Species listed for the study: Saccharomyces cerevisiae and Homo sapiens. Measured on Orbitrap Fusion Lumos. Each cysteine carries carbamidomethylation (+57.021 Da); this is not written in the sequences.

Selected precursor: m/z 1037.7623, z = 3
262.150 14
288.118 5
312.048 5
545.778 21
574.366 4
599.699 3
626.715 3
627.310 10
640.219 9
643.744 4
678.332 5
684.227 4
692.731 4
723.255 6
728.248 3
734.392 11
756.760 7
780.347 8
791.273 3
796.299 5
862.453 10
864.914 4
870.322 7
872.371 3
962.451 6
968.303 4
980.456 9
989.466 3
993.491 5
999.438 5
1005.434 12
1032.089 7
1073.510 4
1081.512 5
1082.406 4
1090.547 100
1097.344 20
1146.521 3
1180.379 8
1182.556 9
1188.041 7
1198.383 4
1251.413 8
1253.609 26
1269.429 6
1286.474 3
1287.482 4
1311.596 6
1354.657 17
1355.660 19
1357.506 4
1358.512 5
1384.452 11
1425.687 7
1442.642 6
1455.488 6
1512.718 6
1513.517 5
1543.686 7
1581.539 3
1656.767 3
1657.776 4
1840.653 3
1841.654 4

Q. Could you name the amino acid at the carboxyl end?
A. K (lysine).

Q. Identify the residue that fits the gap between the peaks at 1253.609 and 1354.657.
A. Subtraction gives 101.048, which matches the residue mass of threonine (T) (101.048).

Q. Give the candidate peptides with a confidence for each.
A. (+42.01)-SDEEHT(+79.97)FETADAGSSATYPMQCSALRK, probability 0.85; or (+42.01)-S(+79.97)DEEHTFETADAGSSATYPMQCSALRK, probability 0.10
Positional isomers that this scan does not fully resolve.

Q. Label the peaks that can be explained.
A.
TAD internal 288.118
y9++ 545.778
y5 574.366
b9++ 599.699
y10++ 627.310
b5 640.219
b11-H3PO4++ 643.744
b11++ 692.731
b6-H3PO4 723.255
b12++ 728.248
y6 734.392
b13++ 756.760
b14-H2O++ 791.273
y7 862.453
b7-H3PO4 870.322
b7 968.303
y8 993.491
precursor-NH3+++ 1032.089
y9-NH3 1073.510
y9 1090.547
b8 1097.344
b9-H2O 1180.379
b9 1198.383
b10-H2O 1251.413
y10 1253.609
b10 1269.429
b11-H3PO4 1286.474
b11-H3PO4 iso1 1287.482
y11 1354.657
y11 iso1 1355.660
b12-H3PO4 1357.506
b12-H3PO4 iso1 1358.512
b11 1384.452
y12 1425.687
b12 1455.488
y13 1512.718
b14-H2O 1581.539
y15 1656.767
y15 iso1 1657.776
b17-H2O 1840.653
b17-H2O iso1 1841.654

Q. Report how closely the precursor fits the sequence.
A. The calculated m/z is 1037.7618, so the error is +0.5 ppm.

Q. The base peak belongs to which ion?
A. m/z 1090.547 corresponds to y9, i.e. the last 9 residues (PMQCSALRK), charge 1+.

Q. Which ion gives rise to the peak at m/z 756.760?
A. Peak at m/z 756.760, assigned b13++: the first 13 residues (SDEEHTFETADAG), charge 2+.

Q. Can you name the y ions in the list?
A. y5, y6, y7, y8, y9, y10, y11, y12, y13 and y15.